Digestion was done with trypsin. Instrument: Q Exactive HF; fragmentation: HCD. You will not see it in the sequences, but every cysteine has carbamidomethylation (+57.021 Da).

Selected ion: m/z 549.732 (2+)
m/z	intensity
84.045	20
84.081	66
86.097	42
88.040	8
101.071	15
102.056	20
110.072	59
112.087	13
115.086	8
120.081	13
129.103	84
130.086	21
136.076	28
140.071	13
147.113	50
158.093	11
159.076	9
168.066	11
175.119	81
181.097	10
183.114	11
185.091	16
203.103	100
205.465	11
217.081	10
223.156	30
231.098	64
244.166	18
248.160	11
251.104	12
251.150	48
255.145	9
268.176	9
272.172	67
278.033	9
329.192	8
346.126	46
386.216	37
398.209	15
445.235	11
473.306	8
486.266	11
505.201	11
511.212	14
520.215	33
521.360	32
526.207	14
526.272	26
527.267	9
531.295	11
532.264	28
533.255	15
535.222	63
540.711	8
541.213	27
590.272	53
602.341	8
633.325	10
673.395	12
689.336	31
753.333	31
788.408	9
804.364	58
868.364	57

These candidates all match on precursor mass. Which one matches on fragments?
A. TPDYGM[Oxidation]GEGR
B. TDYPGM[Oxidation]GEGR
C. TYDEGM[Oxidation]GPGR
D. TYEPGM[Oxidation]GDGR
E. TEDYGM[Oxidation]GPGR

Select E (TEDYGM[Oxidation]GPGR). How many b and y ions match? 1 for A, 2 for B, 5 for C, 1 for D and 9 for E.

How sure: 0.99
Ions assigned: [(84.05, "immonium E-H2O"), (88.04, "immonium D"), (102.06, "immonium E"), (112.09, "immonium R-NH3"), (136.08, "immonium Y"), (158.09, "y1-NH3"), (175.12, "y1"), (203.10, "a2"), (231.10, "b2"), (329.19, "y3"), (346.13, "b3"), (386.22, "y4"), (526.27, "y6-CH4SO"), (533.26, "y5"), (541.21, "precursor-NH3 2+"), (590.27, "y6"), (689.34, "y7-CH4SO"), (753.33, "y7"), (804.36, "y8-CH4SO"), (868.36, "y8")]